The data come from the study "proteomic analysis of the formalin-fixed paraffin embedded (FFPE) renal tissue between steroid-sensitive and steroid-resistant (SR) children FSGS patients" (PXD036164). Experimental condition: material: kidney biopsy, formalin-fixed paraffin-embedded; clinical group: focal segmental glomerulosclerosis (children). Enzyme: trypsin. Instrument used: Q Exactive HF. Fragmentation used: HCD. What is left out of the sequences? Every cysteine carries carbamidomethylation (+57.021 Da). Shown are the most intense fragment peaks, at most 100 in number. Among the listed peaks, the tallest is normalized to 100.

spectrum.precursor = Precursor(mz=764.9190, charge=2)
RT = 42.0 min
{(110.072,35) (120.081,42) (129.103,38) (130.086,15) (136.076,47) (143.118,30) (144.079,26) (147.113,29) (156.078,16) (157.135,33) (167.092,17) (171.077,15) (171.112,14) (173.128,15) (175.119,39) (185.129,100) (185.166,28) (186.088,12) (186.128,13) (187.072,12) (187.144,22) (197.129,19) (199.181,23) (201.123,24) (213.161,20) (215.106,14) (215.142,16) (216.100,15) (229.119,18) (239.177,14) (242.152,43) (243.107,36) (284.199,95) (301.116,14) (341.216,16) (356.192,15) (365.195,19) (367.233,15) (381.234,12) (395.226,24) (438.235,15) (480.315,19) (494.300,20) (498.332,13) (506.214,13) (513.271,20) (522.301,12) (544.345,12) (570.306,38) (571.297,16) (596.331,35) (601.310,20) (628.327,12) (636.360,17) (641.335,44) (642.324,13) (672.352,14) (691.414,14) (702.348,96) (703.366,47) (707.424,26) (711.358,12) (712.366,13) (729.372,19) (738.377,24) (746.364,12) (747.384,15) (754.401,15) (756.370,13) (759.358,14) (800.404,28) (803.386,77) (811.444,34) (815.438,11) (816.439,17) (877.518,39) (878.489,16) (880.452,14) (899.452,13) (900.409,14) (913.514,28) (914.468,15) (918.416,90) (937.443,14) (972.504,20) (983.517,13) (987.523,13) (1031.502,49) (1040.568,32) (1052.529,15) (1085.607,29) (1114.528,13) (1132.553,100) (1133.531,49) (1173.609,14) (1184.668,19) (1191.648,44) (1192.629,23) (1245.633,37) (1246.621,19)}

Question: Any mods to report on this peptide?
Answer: No.

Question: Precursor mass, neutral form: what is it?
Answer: Computed: 1527.823 Da. Method: (m/z − 1.00728) × 2.

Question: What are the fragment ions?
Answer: 175.119 is y1 +R | 506.214 is y4 +CGN | 702.348 is y6 +PV | 803.386 is y7 +T | 918.416 is y8 +D | 1031.502 is y9 +L | 1132.553 is y10 +T | 1245.633 is y11 +I | 185.129 is b2 +AL | 284.199 is b3 +V | 498.332 is b5 +IT | 900.409 is y8-H2O | 1114.528 is y10-H2O | 480.315 is b5-H2O | 157.135 is a2

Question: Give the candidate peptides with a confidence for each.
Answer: {"ALVITLDTPVCGNR": "almost certain, 99%"}

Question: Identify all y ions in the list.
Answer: y1, y4, y6, y7, y8, y9, y10 and y11.

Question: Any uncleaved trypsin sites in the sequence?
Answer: No, none.

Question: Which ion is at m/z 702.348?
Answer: The ion y6 gives the peak at m/z 702.348; it corresponds to the last 6 residues (PVCGNR), charge 1+.

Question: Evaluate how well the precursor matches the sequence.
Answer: The theoretical m/z is 764.9112, which gives an error of +10.2 ppm.